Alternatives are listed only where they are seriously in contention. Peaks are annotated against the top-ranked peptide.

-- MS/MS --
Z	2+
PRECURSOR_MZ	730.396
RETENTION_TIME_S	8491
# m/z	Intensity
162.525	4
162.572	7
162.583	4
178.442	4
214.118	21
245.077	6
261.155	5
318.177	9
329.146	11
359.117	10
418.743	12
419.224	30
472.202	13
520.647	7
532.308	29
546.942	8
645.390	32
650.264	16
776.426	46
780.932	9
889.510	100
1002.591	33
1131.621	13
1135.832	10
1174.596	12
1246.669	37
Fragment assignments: 261.155 y2+, 318.177 y3+, 419.224 y4+, 532.308 y5+, 645.390 y6+, 776.426 y7+, 889.510 y8+, 1002.591 y9+, 1246.669 y11+, 214.118 b2+, 329.146 b3+, 245.077 int(DE), 359.117 int(NDE), 472.202 int(NDEL)
Leading candidate: VNDELLMLITGNK
Conf.: firm
Mods: none | Elemental formula: C63H110N16O21S | Calculated mass: 1458.7752 Da | Explained intensity: 78% | Bonds covered: 10 of 12 | Order not fixed by the main ion series: V1-N2, N12-K13

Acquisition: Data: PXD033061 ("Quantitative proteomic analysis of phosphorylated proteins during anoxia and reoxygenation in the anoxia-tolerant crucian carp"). Sample: Carassius carassius. The sample: material: brain; extract: phosphopeptides (TiO2 enrichment). The proteins had been digested by trypsin. Mass spectrometer used: Q Exactive.